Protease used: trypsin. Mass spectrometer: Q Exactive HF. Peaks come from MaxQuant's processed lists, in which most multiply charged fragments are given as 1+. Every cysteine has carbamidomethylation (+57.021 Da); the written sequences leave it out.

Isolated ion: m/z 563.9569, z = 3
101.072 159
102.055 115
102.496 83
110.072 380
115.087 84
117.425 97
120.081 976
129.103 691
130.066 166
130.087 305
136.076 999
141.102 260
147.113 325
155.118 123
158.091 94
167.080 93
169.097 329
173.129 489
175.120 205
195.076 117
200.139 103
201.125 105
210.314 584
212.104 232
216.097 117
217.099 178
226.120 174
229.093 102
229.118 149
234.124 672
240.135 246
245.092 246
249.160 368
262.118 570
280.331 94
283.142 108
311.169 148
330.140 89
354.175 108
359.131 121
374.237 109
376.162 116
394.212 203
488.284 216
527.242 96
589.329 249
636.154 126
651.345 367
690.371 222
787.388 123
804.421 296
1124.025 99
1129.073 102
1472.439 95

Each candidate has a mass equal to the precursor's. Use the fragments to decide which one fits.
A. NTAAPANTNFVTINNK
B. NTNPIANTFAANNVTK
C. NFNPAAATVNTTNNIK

NFNPAAATVNTTNNIK (C). Matches (b and y ions) = 4 for A, 3 for B and 8 for C.

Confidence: 99%
Interpreted peaks: Imm-F at 120.081, y1-H2O at 129.103, a2 at 234.124, b2 at 262.118, y1 at 147.113, y1-NH3 at 130.087, y7 at 804.421, y5 at 589.329, int PAA at 240.135, b2-NH3 at 245.092, y6 at 690.371, y4 at 488.284, int PAAA at 311.169, b3-NH3 at 359.131, b3 at 376.162, y3 at 374.237, int NPA at 283.142, int NPAA at 354.175, int TNN at 330.140